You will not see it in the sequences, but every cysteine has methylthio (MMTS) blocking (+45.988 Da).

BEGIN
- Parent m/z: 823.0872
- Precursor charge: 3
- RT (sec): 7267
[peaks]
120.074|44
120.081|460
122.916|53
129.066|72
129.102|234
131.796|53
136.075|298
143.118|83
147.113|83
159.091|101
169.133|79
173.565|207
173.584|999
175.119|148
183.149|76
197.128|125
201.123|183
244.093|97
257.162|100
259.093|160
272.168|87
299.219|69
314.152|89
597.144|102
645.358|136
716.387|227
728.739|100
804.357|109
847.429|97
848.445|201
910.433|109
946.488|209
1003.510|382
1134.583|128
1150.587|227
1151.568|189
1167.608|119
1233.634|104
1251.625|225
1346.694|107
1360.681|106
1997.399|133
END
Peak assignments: {"175.119": "y1 +R", "645.358": "y5", "716.387": "y6 +A", "946.488": "y8 +TE", "1003.510": "y9 +G", "1150.587": "y10 +F", "1251.625": "y11 +T", "848.445": "y15^2", "259.093": "b2 +EE", "1233.634": "y11-H2O", "1346.694": "y12-H2O", "120.081": "immonium F"}
Ranked matches:
1. EEIFGPVMSILTFGTEAEVLER | 0.90
Modifications: none; Chemical formula: C111H175N25O36S; Calculated mass: 2466.2352 Da; Error: +1.8 ppm; Intensity explained: 37%; Bonds covered: 9 of 21; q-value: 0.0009; Protein: 4-trimethylaminobutyraldehyde dehydrogenase (Aldh9a1, Q9JLJ2); Organism: Mus musculus; Measured neutral mass: 2466.240 Da; Order taken from the database: I3-V7, M8-L11, T15-E16, E18-E21

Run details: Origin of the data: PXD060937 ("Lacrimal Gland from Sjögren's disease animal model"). Organism of origin: Mus musculus. Recorded for this sample: material: lacrimal gland; strain: BALB/c; health: healthy control; time: 38 weeks of age; extract: urea lysate, S-Trap tryptic digest. Proteins were cut into peptides with trypsin. The fragmentation method was HCD, and the measurements were made on Orbitrap Fusion ETD.